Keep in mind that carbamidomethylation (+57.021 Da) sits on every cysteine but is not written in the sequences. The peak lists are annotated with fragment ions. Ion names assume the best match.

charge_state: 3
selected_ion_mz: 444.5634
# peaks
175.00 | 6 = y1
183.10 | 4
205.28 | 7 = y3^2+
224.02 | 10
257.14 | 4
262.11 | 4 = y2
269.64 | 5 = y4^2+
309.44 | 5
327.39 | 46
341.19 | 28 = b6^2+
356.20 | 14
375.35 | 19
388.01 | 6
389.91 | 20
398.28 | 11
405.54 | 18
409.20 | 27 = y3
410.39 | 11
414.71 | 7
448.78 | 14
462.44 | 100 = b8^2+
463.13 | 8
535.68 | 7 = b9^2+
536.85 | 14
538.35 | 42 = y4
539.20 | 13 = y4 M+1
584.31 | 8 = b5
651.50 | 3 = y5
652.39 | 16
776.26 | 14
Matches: {"EHLFGPLEFSR": 0.99}
Mods: none; Chemical formula: C62H90N16O17; Error: +1.0 ppm; Intensity explained: 51%; Bond coverage: 6 of 10; Order not fixed by the main ion series: E1-G5

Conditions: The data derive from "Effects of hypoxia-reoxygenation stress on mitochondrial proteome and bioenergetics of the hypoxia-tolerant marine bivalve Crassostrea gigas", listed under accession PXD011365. The sample derives from Magallana gigas. Sample conditions: material: gill mitochondria; extract: phosphoprotein-enriched mitochondrial proteins. The digesting enzyme was trypsin. Fragment masses are of low resolution, good to about 0.5 m/z.